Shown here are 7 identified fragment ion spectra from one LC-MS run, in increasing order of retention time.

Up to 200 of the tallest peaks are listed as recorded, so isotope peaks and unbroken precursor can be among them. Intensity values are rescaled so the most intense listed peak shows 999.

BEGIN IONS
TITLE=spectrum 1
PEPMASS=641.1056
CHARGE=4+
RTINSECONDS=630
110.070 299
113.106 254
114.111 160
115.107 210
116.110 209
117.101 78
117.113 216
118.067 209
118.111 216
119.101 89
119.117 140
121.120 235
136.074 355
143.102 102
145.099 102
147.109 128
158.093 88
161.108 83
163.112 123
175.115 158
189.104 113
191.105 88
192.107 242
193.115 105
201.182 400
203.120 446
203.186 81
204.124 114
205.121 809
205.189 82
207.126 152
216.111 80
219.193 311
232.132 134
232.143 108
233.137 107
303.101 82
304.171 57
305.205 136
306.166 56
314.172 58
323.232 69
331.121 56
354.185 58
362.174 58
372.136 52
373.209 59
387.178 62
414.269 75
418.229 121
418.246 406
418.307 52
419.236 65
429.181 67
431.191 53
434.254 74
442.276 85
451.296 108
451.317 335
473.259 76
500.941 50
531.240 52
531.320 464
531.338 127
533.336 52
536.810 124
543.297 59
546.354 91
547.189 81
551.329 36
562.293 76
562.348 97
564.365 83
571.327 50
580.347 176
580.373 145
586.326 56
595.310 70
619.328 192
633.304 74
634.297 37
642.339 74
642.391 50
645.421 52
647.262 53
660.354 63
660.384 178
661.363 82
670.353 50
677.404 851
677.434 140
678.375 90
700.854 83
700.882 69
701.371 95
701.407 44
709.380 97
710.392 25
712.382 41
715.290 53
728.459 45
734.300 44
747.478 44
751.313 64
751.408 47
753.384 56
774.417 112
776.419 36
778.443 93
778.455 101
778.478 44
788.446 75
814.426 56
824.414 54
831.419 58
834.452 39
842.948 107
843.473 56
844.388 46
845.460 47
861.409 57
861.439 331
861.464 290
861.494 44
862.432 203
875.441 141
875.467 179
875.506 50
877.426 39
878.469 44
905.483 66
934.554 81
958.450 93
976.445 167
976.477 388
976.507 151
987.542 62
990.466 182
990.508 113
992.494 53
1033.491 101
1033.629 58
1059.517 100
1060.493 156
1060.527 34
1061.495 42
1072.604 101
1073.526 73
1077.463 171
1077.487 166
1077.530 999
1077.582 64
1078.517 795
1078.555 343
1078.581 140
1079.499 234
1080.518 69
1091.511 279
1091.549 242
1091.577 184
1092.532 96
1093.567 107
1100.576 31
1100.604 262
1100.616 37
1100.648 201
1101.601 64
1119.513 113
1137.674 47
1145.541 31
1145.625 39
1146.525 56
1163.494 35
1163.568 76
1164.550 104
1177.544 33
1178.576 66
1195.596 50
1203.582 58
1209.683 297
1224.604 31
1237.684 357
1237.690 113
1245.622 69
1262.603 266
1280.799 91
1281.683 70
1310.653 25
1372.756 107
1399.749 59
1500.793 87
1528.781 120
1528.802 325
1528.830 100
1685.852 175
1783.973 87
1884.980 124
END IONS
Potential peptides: {"(+304.21)-HERPYLHYQVGVTPEK(+304.21)": 0.99}
Modifications: an iTRAQ 8-plex tag on the N-terminus and an iTRAQ 8-plex tag on K16; Chemical formula: C103[13C]14H181N31[15N]2O31; Error: -3.1 ppm; Bond coverage: 12 of 15; Precursor neutral mass: 2560.393 Da
Interpreted peaks: imm H 110.07, tag reporter 113.11, tag reporter 114.11, tag reporter 115.11, tag reporter 116.11, tag reporter 117.11, tag reporter 118.11, tag reporter 119.12, tag reporter 121.12, imm Y 136.07, a(1) 414.27, b(1) 442.28, y(1) 451.32, b(10)^3 543.30, b(11)^3 562.29, y(2)-H2O 562.35, y(2) 580.37, y(3)-NH3 660.38, b(14)^3 661.36, y(3) 677.40, b(8)^2 700.88, y(4) 778.46, b(10)^2 814.43, b(11)^2 842.95, y(6) 934.55, b(5) 987.54, y(7) 1033.63, b(6) 1100.60, b(6) 13C 1101.60, a(7) 1209.68, b(7) 1237.68, b(9) 1528.80, b(12) 1783.97, b(13) 1884.98

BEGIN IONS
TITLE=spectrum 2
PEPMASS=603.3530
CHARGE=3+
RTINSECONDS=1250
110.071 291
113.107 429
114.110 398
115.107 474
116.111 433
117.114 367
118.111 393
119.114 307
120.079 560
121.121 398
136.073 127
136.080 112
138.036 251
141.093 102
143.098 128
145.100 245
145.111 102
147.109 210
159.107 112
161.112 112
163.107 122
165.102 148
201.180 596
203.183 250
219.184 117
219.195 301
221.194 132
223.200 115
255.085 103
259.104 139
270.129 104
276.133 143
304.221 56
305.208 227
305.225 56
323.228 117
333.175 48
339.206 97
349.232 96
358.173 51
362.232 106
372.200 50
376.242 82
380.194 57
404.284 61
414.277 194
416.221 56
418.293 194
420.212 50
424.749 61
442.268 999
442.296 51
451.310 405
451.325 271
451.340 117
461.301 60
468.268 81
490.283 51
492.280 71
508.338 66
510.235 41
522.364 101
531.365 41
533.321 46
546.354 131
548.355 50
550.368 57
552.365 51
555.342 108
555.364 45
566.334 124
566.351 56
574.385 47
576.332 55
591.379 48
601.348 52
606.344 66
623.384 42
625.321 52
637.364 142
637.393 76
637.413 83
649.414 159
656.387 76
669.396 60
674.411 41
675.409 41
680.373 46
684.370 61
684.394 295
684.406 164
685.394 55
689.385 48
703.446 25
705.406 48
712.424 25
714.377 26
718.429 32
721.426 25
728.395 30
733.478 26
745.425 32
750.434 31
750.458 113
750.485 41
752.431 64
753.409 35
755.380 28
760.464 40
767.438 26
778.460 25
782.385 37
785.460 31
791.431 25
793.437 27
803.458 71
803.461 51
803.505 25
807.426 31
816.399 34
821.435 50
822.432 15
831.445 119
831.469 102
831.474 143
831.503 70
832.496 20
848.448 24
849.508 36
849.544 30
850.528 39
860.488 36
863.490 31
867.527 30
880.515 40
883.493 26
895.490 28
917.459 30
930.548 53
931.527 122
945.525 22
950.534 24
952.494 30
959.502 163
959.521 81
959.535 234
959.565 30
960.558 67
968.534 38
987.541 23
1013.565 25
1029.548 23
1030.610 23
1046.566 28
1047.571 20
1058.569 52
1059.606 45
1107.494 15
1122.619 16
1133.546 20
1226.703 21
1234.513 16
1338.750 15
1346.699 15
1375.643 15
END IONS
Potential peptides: {"(+304.21)-HIEFQVLADK(+304.21)": 0.99}
Modifications: an iTRAQ 8-plex tag on the N-terminus and an iTRAQ 8-plex tag on K10; Chemical formula: C69[13C]14H134N20[15N]2O22; Error: -4.5 ppm; Bond coverage: 9 of 9; Precursor neutral mass: 1807.037 Da
Interpreted peaks: imm H 110.07, tag reporter 113.11, tag reporter 114.11, tag reporter 115.11, tag reporter 116.11, tag reporter 117.11, tag reporter 118.11, tag reporter 119.11, tag reporter 121.12, a(1) 414.28, b(1) 442.27, y(1) 451.33, b(2) 555.36, y(2) 566.35, y(3) 637.39, b(3) 684.39, b(3) 13C 685.39, y(4) 750.46, b(4) 831.47, y(5)-NH3 832.50, y(5) 849.54, a(5) 931.53, b(5) 959.52, y(6)-NH3 960.56

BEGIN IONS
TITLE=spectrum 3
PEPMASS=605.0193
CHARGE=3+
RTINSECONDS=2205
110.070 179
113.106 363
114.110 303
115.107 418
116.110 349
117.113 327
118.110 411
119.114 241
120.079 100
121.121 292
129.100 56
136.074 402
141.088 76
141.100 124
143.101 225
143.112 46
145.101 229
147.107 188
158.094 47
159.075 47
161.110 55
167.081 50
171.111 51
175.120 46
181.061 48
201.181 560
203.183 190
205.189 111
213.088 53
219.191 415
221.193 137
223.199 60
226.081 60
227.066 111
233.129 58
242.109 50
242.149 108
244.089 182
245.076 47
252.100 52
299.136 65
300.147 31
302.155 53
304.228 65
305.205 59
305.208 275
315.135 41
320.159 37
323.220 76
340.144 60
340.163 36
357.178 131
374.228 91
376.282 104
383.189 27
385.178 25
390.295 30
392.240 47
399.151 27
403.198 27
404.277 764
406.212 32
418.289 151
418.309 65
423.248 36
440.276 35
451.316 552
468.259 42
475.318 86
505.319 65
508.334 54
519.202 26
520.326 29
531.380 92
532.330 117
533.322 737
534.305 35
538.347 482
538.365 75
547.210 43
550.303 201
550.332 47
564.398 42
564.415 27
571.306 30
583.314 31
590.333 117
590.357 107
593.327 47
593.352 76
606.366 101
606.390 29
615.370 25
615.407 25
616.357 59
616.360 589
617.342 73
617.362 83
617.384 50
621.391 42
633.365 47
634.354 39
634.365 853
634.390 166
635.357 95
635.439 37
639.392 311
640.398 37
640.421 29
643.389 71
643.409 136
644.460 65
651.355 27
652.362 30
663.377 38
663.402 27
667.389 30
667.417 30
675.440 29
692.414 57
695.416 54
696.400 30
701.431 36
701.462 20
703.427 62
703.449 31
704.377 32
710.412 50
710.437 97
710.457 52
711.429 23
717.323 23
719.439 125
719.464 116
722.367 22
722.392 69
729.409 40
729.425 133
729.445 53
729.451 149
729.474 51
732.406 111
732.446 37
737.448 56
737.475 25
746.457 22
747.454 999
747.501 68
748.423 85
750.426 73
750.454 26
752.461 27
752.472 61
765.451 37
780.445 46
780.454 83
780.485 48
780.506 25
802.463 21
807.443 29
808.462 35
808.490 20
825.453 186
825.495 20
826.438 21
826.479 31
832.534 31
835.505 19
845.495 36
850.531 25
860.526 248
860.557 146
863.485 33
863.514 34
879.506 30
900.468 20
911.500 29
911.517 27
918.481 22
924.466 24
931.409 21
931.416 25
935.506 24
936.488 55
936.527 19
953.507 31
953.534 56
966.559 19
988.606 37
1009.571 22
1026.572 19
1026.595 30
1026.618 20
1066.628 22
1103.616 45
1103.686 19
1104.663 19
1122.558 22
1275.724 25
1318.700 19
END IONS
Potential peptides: {"(+304.21)-VETLLQDATSK(+304.21)": 0.99}
Modifications: an iTRAQ 8-plex tag on the N-terminus and an iTRAQ 8-plex tag on K11; Chemical formula: C65[13C]14H137N19[15N]2O26; Error: -5.1 ppm; Bond coverage: 10 of 10; Precursor neutral mass: 1812.036 Da
Interpreted peaks: tag reporter 113.11, tag reporter 114.11, tag reporter 115.11, tag reporter 116.11, tag reporter 117.11, tag reporter 118.11, tag reporter 119.11, tag reporter 121.12, internal LQ 242.15, tag ion 305.21, internal LQD 357.18, a(1) 376.28, b(1) 404.28, y(1) 451.32, y(6)-H2O^2 468.26, a(2) 505.32, b(2) 533.32, y(2) 538.35, y(8)^2 590.36, b(3)-H2O 616.36, b(3)-H2O 13C 617.36, y(3)-H2O 621.39, b(3) 634.37, y(3) 639.39, y(3) 13C 640.40, y(4)-H2O 692.41, y(4) 710.44, b(4)-H2O 729.45, b(4) 747.45, y(5)-H2O 807.44, y(5) 825.45, b(5) 860.53, y(6)-H2O 935.51, y(6)-NH3 936.49, y(6) 953.53, b(6) 988.61, b(7) 1103.62, b(9) 1275.72

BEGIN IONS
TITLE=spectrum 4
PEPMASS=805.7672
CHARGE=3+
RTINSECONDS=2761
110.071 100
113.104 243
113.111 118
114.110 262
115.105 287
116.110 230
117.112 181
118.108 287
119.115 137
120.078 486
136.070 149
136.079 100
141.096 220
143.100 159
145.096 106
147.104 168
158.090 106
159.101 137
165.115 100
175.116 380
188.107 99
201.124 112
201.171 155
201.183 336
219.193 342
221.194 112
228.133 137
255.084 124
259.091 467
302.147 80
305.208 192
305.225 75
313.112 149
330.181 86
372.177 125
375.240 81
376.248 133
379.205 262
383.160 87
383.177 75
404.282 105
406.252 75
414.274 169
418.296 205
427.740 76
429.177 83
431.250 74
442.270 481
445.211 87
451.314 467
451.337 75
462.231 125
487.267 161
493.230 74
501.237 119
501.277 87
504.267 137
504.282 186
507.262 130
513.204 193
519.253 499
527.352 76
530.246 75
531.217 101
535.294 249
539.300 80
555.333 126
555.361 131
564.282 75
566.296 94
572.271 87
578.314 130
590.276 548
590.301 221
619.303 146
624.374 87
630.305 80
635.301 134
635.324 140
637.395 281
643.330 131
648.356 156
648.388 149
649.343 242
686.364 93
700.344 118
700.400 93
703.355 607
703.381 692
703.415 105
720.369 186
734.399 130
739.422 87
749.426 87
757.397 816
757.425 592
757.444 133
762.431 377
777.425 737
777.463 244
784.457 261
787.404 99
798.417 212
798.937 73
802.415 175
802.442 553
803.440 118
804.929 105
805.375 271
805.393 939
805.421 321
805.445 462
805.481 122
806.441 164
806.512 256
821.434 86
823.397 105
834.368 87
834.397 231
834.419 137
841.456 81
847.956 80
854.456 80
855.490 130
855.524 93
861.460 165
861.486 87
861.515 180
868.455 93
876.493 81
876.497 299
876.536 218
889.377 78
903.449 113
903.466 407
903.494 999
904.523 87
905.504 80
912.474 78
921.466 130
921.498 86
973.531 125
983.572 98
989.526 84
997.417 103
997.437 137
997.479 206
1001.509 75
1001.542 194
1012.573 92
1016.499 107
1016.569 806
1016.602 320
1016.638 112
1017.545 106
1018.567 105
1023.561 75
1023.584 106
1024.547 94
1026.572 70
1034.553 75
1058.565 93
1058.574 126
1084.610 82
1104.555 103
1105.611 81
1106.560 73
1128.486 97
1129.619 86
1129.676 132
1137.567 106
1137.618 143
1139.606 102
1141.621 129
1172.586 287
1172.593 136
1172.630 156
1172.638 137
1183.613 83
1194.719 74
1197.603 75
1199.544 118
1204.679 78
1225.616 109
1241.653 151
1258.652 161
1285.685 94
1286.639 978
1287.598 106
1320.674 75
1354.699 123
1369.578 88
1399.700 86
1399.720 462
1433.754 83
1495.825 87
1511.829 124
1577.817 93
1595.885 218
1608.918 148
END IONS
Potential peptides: {"(+304.21)-HLSDPFGNNLLTVIAGSAER": 0.99}
Modifications: an iTRAQ 8-plex tag on the N-terminus; Chemical formula: C99[13C]7H171N30[15N]O33; Error: -2.6 ppm; Bond coverage: 16 of 19; Precursor neutral mass: 2414.280 Da
Interpreted peaks: imm H 110.07, tag reporter 113.10, tag reporter 113.11, tag reporter 114.11, tag reporter 115.11, tag reporter 116.11, tag reporter 117.11, tag reporter 118.11, tag reporter 119.12, y(1)-NH3 158.09, y(1) 175.12, internal PFG 302.15, b(4)^2 379.21, a(1) 414.27, b(5)^2 427.74, b(1) 442.27, y(4)-NH3 445.21, y(4) 462.23, y(5)-H2O 501.24, b(6)^2 501.28, y(5) 519.25, a(2) 527.35, b(2) 555.36, y(6)-H2O 572.27, y(6) 590.30, b(3)-H2O 624.37, b(9)-NH3^2 635.30, y(7) 703.38, b(4) 757.43, b(12)-H2O^2 798.42, y(8) 802.44, y(8) 13C 803.44, y(16)-NH3^2 821.43, b(13)-H2O^2 847.96, b(5) 854.46, y(9) 903.49, b(14)-H2O^2 904.52, b(6) 1001.54, y(10) 1016.57, b(7) 1058.57, y(11) 1129.68, b(8) 1172.59, a(9) 1258.65, b(9) 1286.64, b(10) 1399.72

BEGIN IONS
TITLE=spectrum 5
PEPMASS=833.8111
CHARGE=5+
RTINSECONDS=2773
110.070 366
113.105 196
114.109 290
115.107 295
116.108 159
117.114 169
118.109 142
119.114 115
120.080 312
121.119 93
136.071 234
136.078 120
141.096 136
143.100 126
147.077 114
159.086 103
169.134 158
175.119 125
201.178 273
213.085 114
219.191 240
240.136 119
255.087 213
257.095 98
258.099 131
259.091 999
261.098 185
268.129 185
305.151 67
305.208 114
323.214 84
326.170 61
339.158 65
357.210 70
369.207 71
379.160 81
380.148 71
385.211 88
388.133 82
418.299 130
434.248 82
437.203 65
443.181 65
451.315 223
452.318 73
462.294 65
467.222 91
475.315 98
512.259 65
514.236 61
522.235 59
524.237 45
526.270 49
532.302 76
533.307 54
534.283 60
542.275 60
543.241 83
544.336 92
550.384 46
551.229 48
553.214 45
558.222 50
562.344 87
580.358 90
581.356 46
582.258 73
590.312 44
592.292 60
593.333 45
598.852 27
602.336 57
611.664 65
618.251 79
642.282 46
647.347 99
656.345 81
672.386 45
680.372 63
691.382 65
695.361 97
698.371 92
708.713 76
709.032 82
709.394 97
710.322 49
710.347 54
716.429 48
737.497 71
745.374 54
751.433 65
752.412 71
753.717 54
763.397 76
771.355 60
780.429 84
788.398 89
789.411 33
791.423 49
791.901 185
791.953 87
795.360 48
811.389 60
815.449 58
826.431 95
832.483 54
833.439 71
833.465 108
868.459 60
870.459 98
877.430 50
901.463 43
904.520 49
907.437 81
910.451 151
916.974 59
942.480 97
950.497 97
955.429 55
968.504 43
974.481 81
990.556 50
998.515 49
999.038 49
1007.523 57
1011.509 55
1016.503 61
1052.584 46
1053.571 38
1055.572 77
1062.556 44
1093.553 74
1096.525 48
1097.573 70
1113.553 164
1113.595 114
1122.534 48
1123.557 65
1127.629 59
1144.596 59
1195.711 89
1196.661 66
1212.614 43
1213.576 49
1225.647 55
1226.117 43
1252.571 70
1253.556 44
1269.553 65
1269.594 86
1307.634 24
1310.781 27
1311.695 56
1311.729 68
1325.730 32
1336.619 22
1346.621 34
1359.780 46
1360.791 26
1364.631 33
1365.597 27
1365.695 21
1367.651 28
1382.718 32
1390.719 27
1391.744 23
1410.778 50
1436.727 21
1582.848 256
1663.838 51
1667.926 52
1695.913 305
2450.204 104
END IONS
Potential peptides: {"(+304.21)-K(+304.21)WTGDDVGDLHYQYYPVVPSTVEQEMAEATGA": 0.90}
Modifications: an iTRAQ 8-plex tag on the N-terminus and an iTRAQ 8-plex tag on K1; Chemical formula: C172[13C]14H278N44[15N]2O60S; Error: -1.4 ppm; Bond coverage: 11 of 31; Precursor neutral mass: 4164.019 Da
Interpreted peaks: imm H 110.07, tag reporter 113.11, tag reporter 114.11, tag reporter 115.11, tag reporter 116.11, tag reporter 117.11, tag reporter 118.11, tag reporter 119.11, tag reporter 121.12, imm Y 136.08, y(2) 147.08, b(2)^2 462.29, b(5)^2 598.85, b(11)^3 611.66, b(6)-H2O^2 647.35, b(13)^3 708.71, b(11)^2 916.97, b(12)^2 998.52, b(13)^2 1062.56, b(6) 1311.73, b(7) 1410.78, b(9) 1582.85, a(10) 1667.93, b(10) 1695.91, b(15) 2450.20

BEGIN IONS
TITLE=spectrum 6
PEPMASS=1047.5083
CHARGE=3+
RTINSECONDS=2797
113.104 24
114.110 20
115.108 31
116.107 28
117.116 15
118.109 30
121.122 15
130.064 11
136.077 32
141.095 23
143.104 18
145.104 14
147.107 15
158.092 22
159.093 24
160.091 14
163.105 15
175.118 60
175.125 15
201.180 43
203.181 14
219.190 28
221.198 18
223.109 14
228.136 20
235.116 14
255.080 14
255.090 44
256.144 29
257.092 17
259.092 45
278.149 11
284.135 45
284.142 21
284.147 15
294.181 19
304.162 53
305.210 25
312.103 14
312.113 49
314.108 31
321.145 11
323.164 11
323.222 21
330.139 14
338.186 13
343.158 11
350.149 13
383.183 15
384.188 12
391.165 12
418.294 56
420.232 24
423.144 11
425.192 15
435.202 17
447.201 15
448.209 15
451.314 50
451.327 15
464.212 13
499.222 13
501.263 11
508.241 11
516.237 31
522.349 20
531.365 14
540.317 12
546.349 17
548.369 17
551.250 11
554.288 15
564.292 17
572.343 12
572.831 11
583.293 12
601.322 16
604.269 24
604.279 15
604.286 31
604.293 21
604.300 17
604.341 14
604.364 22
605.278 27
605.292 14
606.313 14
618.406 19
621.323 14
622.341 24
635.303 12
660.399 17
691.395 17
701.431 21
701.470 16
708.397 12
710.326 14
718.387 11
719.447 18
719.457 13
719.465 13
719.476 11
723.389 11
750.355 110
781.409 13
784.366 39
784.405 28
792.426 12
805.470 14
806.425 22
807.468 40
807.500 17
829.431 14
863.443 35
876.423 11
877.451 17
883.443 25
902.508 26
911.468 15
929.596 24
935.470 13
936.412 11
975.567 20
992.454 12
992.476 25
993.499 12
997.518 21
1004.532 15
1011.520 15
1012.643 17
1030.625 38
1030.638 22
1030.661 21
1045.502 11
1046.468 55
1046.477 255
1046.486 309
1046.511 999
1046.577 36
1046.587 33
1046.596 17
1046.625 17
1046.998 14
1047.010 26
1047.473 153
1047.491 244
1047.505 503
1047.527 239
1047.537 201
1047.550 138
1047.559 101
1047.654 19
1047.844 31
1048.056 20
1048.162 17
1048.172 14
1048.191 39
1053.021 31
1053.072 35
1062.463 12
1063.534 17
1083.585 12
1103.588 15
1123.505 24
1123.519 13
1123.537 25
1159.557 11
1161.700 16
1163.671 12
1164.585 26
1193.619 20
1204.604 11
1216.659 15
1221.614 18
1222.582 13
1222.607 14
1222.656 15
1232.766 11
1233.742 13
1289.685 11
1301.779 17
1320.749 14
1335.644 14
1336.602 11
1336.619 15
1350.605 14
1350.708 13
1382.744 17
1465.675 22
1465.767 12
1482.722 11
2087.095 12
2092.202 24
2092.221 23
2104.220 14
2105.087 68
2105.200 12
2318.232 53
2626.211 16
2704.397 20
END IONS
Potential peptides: {"(+304.21)-DALSNGEMVNINLDWTEALPHPDER": 0.98}
Modifications: an iTRAQ 8-plex tag on the N-terminus; Chemical formula: C128[13C]7H210N37[15N]O46S; Error: -5.0 ppm; Bond coverage: 13 of 24; Precursor neutral mass: 3139.503 Da
Interpreted peaks: tag reporter 113.10, tag reporter 114.11, tag reporter 115.11, tag reporter 116.11, tag reporter 117.12, tag reporter 118.11, tag reporter 121.12, y(1)-NH3 158.09, imm W 159.09, y(1) 175.12, y(2) 304.16, b(1) 420.23, y(4)-NH3 499.22, y(4) 516.24, b(3) 604.36, y(5)-H2O 635.30, b(4) 691.40, y(6) 750.36, y(7) 863.44, y(9)-H2O 1045.50, y(9) 1063.53, y(20)-H2O^2 1159.56, y(10) 1164.59, a(9) 1193.62, b(9)-NH3 1204.60, b(9) 1221.61, b(9) 13C 1222.61, b(10) 1335.64, y(12) 1465.68

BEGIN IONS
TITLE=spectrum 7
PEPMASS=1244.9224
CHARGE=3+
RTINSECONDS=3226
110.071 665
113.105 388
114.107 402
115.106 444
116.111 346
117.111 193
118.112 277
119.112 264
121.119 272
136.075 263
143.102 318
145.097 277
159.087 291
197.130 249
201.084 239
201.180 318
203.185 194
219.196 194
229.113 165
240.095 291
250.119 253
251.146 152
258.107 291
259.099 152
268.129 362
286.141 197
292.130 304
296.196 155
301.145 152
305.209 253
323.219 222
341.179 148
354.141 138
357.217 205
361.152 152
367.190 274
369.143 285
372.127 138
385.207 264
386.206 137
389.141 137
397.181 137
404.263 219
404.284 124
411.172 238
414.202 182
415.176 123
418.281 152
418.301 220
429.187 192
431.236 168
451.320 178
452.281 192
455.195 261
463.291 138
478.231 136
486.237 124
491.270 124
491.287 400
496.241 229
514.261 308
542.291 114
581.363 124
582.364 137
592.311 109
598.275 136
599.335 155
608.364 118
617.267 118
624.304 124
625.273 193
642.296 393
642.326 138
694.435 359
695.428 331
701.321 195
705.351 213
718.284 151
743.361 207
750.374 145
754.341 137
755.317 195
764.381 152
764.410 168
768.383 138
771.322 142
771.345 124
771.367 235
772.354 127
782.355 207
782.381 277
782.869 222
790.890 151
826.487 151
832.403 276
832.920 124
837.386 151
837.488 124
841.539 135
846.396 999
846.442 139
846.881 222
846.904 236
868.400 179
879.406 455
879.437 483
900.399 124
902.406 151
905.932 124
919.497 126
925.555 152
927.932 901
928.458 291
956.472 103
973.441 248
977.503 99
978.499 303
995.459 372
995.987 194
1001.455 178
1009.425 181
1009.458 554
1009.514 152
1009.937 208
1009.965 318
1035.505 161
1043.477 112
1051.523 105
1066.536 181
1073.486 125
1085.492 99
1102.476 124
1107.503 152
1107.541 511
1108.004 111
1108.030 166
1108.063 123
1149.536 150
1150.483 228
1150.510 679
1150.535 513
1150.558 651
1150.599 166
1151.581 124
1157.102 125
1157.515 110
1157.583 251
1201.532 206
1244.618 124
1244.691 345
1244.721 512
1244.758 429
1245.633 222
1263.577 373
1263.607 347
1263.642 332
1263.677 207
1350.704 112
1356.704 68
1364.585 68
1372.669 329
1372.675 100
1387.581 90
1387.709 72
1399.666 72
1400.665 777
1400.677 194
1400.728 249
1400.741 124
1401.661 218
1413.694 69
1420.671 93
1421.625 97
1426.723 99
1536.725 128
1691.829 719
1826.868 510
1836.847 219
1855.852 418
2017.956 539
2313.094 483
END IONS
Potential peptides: {"(+304.21)-WTGDDVGDLHYQYYPVVPSTVEQEMAEATGA": 0.90}
Modifications: an iTRAQ 8-plex tag on the N-terminus; Chemical formula: C159[13C]7H242N39[15N]O56S; Error: +5.6 ppm; Bond coverage: 15 of 30; Precursor neutral mass: 3731.745 Da
Interpreted peaks: imm H 110.07, tag reporter 113.11, tag reporter 114.11, tag reporter 115.11, tag reporter 116.11, tag reporter 117.11, tag reporter 118.11, tag reporter 119.11, tag reporter 121.12, imm Y 136.08, internal GDL 286.14, internal PVV 296.20, y(4)-H2O 301.15, internal VGDL 385.21, internal HYQ 429.19, internal YQY 455.20, a(1) 463.29, b(1) 491.29, b(4) 764.38, b(11)^2 782.38, b(12)-H2O^2 837.39, b(12)^2 846.40, b(12)^2 13C 846.90, b(5) 879.41, b(13)^2 927.93, b(6) 978.50, b(14)^2 1009.46, b(14)^2 13C 1009.97, b(7) 1035.51, b(16)^2 1107.54, b(8) 1150.54, b(9) 1263.61, a(10) 1372.68, b(10) 1400.68, b(22)^2 1413.69, b(12) 1691.83, b(13)-H2O 1836.85, b(14) 2017.96, b(17) 2313.09

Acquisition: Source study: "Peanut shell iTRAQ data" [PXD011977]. The sample comes from Arachis hypogaea. Proteomic identification and quantitation of peanut shells under different treatment conditions. Samples were iTRAQ-labelled, pooled into two multiplexed sets, and each set was separated into high-pH reversed-phase fractions analysed by LC-MS/MS. Recorded for this sample: run type: fraction series; material: shell; extract: high-pH reversed-phase peptide fraction; itraq channels: mixed treatment conditions. Digestion of the proteins employed trypsin. Spectrometer: TripleTOF 5600.